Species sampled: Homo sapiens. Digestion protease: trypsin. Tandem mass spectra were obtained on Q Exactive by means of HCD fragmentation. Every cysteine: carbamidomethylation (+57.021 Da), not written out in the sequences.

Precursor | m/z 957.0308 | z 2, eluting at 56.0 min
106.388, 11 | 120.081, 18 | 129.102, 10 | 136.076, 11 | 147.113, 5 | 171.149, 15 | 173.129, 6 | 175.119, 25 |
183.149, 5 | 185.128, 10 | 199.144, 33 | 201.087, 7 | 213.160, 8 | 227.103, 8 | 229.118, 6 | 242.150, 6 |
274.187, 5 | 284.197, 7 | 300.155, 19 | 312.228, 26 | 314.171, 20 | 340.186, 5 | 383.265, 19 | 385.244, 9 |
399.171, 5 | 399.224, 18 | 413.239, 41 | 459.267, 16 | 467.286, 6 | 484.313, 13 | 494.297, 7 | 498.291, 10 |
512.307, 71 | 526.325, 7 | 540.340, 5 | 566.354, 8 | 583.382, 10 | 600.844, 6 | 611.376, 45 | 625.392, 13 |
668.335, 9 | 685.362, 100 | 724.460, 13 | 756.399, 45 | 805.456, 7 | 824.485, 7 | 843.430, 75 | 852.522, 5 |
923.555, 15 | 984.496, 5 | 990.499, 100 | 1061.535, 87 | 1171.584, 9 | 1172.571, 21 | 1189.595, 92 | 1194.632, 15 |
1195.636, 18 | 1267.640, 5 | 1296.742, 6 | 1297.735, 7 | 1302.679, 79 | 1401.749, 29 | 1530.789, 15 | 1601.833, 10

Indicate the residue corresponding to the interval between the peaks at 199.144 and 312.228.
Peak-to-peak difference 113.084; matches leucine or isoleucine (L/I), residue mass 113.084.

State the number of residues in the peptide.
Number of residues: 18.

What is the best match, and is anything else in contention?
{"VVLAEVIQAFSAPENAVR": 0.99}

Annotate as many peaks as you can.
120.08,immonium F
171.15,a2
175.12,y1
185.13,internal-LA
199.14,b2
201.09,internal-AE
213.16,internal-VL
227.10,internal-PE
229.12,internal-EV
242.15,internal-IQ
274.19,y2
284.20,internal-VLA
300.16,internal-AEV
312.23,b3
314.17,internal-LAE
383.27,b4
413.24,internal-VLAE
459.27,y4
484.31,a5
494.30,b5-H2O
512.31,b5
583.38,a6
611.38,b6
668.34,y6-NH3
685.36,y6
724.46,b7
756.40,y7
843.43,y8
852.52,b8
923.56,b9
990.50,y9
1061.54,y10
1171.58,y11-H2O
1172.57,y11-NH3
1189.60,y11
1302.68,y12
1401.75,y13
1530.79,y14
1601.83,y15

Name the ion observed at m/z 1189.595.
What appears at m/z 1189.595 is y11, namely the last 11 residues (QAFSAPENAVR), charge 1+.

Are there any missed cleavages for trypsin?
Missed sites: 0.

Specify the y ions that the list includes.
y1, y2, y4, y6, y7, y8, y9, y10, y11, y12, y13, y14 and y15.